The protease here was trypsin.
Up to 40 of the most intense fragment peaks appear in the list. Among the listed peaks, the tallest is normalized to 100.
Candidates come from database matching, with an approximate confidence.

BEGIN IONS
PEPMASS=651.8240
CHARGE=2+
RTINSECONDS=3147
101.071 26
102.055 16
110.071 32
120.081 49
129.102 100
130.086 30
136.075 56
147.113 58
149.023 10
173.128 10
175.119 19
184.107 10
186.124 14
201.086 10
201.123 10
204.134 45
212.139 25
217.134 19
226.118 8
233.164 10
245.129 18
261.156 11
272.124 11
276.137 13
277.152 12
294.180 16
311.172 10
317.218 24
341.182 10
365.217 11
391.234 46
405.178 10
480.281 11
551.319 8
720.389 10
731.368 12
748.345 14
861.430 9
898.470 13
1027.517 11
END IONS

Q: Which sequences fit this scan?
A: M(ox)KEFAEAYLGK
Assignment confidence: 99%

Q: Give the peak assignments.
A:
- y1-H2O, 129.10
- y1, 147.11
- immonium Y, 136.08
- immonium F, 120.08
- y2, 204.13
- y1-NH3, 130.09
- b2-CH4SO, 212.14
- y3, 317.22
- immonium E, 102.06
- y2-H2O, 186.12
- b2, 276.14
- y8, 898.47
- AEA internal, 272.12
- y9, 1027.52
- y4, 480.28
- b3, 405.18
- b3-CH4SO, 341.18
- y5, 551.32

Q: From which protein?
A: Putative heat shock protein 70 (Hsp70) (G4V910), residues 149 to 159.

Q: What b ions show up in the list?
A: b2 and b3.

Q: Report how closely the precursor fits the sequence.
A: Theoretical m/z = 651.8236, thus error = +0.7 ppm.